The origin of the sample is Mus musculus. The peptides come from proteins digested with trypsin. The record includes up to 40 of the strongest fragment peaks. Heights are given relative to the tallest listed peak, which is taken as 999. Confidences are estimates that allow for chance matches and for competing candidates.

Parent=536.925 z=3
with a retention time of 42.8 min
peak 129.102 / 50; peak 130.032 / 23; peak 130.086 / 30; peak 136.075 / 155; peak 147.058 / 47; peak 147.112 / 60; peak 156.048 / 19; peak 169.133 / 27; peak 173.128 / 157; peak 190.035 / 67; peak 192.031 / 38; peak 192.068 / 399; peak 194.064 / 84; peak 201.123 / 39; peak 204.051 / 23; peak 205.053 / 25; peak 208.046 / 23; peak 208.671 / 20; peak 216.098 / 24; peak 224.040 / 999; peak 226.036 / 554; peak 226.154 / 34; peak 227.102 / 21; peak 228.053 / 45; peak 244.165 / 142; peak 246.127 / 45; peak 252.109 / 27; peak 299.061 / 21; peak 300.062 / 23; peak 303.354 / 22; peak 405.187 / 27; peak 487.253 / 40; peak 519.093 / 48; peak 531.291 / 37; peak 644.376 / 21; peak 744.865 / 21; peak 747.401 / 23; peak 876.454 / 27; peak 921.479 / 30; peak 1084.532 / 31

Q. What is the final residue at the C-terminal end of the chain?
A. That is lysine (K).

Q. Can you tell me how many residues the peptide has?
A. Peptide length = 13 residues.

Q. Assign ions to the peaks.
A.
mz,ion
147.11,y1 +K
244.17,y2 +P
531.29,y4 +C(pam)L
644.38,y5 +L
921.48,y8 +GGY
1084.53,y9 +Y
129.10,y1-H2O
130.09,y1-NH3
226.15,y2-H2O
147.06,a1
246.13,a2
136.08,Y immonium

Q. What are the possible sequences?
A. C(pam)VNHYGGYLC(pam)LPK (confidence 99%)